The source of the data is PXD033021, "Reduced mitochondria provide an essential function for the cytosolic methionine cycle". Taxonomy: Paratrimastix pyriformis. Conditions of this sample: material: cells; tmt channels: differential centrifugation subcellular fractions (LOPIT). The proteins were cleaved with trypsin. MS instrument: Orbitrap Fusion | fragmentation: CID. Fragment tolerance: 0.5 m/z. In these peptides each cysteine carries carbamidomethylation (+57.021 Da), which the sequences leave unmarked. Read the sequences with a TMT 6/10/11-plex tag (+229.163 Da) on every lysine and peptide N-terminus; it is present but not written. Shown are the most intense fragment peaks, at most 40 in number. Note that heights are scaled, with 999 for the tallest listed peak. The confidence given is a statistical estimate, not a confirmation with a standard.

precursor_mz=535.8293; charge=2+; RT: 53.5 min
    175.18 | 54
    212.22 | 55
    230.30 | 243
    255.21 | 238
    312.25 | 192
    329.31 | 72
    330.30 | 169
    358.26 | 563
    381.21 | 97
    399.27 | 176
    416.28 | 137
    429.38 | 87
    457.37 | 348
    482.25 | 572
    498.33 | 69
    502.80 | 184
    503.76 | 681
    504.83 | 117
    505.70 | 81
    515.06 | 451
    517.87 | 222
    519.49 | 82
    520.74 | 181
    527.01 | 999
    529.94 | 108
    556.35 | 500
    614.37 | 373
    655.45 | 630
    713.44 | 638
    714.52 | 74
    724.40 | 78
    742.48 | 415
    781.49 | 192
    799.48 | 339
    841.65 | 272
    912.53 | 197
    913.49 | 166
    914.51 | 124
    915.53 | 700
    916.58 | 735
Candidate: QVVVSGPR - firm
Modified residues: only the fixed ones; Error: -0.6 ppm; Explained intensity: 54%; Bonds covered: 7 of 7; Neutral mass: 1069.644 Da; Cleavage: one end was not made by the enzyme; Order not fixed by the main ion series: none
Fragment annotation:
mz,ion
175.18,y1
255.21,y2-NH3
312.25,y3-NH3
329.31,y3
330.30,a1
358.26,b1
399.27,y4-NH3
416.28,y4
429.38,a2
457.37,b2
498.33,y5-NH3
527.01,precursor-H2O++
556.35,b3
614.37,y6
655.45,b4
713.44,y7
724.40,b5-H2O
742.48,b5
781.49,b6-H2O
799.48,b6